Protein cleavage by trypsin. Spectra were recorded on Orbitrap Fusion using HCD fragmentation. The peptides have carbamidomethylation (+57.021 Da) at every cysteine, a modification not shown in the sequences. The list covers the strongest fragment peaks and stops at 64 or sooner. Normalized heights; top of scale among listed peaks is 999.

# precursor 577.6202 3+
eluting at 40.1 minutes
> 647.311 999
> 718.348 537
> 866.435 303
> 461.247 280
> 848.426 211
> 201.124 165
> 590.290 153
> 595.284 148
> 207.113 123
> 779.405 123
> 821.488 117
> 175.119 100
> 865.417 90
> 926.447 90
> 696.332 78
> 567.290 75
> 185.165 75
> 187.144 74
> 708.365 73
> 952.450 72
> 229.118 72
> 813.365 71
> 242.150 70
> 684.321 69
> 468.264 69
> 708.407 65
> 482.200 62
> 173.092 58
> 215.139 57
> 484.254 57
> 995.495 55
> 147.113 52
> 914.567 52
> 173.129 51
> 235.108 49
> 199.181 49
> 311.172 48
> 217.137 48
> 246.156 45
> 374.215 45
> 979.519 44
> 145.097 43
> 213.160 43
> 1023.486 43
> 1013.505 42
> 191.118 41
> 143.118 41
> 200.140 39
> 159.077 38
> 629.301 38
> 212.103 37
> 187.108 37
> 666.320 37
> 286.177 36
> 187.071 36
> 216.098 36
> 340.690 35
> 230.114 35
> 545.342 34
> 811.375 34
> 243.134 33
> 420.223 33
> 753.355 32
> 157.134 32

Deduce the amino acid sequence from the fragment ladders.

Neutral mass 1729.839 Da (precursor m/z 577.6202, 3+).

y ladder as read from the C-terminus, with water plus a proton (19.018) as the base:
y1 175.119: +156.101 = R
y2 246.156: +71.037 = A
y3 374.215: +128.059 = Q
y4 461.247: +87.032 = S
y5 590.290: +129.043 = E
y6 647.311: +57.021 = G
y7 718.348: +71.037 = A
y8 865.417: +147.069 = F
y9 952.450: +87.033 = S
y10 1023.486: +71.036 = A
Step from the final y ion to the whole peptide (MH+): 707.36 = residues left unassigned

Start at 1.007 (a proton) and follow the b series from the N-terminus:
b(n) 482.200: +481.193 = residues left unassigned
b(n) 595.284: +113.084 = L/I
b(n) 708.365: +113.081 = L/I
b(n) 779.405: +71.040 = A
b(n) 866.435: +87.030 = S
b(n) 1013.505: +147.070 = F

Reading, N- to C-terminus: <gap 481.193>LLASFAGESQAR (unresolved stretches are given as masses). Leu and Ile weigh the same, so both are written L.

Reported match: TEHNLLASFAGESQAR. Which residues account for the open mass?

481.193: TEHN, 481.192 by calculation
Peptide mass: 1729.838 Da (calculated).

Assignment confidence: 0.99
Fragment assignments:
647.311,y6
718.348,y7
866.435,b8
461.247,y4
848.426,b8-H2O
590.290,y5
595.284,b5
207.113,internal-SF-CO
779.405,b7
175.119,y1
865.417,y8
567.290,a5
708.365,b6
952.450,y9
482.200,b4
995.495,b9-H2O
235.108,internal-SF
246.156,y2
374.215,y3
1023.486,y10
1013.505,b9
159.077,internal-AS
629.301,y6-H2O
187.071,internal-GE
216.098,internal-SQ